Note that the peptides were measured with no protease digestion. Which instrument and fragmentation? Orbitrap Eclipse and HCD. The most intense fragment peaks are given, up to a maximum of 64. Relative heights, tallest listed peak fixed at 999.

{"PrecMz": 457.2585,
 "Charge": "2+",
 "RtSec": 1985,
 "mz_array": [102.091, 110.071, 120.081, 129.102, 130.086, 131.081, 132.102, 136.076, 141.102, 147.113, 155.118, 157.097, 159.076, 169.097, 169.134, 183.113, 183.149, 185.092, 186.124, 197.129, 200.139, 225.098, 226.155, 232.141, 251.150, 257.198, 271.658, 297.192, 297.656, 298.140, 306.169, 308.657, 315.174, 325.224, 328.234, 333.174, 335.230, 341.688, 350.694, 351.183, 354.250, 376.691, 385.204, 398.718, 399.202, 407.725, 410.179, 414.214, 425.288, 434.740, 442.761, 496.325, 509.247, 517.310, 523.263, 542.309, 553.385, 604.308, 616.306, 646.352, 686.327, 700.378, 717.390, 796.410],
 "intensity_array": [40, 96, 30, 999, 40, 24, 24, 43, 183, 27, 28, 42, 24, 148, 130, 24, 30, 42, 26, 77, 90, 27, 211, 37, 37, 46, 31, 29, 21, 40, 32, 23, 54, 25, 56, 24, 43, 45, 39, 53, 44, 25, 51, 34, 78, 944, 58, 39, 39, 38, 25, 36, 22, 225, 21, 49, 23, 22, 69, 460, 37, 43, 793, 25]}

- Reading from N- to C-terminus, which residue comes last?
  Leucine or isoleucine, written L/I.

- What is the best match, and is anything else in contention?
  VPAEARTGL
Confidence: almost certain

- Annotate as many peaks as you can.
  407.73 -> y8++, 717.39 -> y7, 646.35 -> y6, 517.31 -> y5, 141.10 -> int(PA-CO), 169.10 -> int(PA), 169.13 -> a2, 197.13 -> b2, 298.14 -> int(PAE), 398.72 -> y8-H2O++, 159.08 -> int(TG), 132.10 -> y1, 131.08 -> int(TG-CO)

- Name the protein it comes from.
  Large subunit GTPase 1 homolog (LSG1, Q9H089), residues 83 to 91.